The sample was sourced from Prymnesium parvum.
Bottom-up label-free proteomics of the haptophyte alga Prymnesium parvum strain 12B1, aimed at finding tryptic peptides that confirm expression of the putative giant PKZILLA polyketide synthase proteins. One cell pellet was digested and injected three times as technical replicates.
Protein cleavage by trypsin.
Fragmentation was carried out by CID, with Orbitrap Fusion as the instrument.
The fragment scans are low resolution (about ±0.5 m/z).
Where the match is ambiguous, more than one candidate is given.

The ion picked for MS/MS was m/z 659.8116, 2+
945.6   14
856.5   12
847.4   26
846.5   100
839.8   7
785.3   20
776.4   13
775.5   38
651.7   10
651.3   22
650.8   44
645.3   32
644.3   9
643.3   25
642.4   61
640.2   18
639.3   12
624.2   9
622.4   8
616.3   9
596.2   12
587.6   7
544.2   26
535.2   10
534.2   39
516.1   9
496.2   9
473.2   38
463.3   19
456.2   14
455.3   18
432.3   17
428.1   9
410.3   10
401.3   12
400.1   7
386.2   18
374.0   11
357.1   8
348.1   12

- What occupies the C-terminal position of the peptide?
  K, lysine.

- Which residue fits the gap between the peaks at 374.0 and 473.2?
  A difference of 99.2 is observed; it matches valine (V), residue mass 99.1.

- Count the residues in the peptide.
  14 residues in total.

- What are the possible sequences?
  GSNDVALQADGSGK
Chance of being right: 0.99
Could also be: -

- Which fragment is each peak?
  y4 (348.1); y5 (463.3); y6 (534.2); y8 (775.5); y9 (846.5); y10 (945.6); y12++ (587.6); b4 (374.0); b5 (473.2); b6 (544.2); b8 (785.3); b9 (856.5); y13-H2O++ (622.4); b4-NH3 (357.1); b5-H2O (455.3); b7-H2O (639.3); b7-NH3 (640.2); prec-H2O++ (650.8); y6 isotope (535.2); y8 isotope (776.4); y9 isotope (847.4)

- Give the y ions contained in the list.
  y4, y5, y6, y8, y9, y10 and y12.

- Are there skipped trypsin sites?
  Zero missed sites.

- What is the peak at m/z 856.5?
  For m/z 856.5, the assignment is b9: the first 9 residues (GSNDVALQA), charge 1+.

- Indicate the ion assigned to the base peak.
  m/z 846.5, ion y9, the last 9 residues (ALQADGSGK), charge 1+.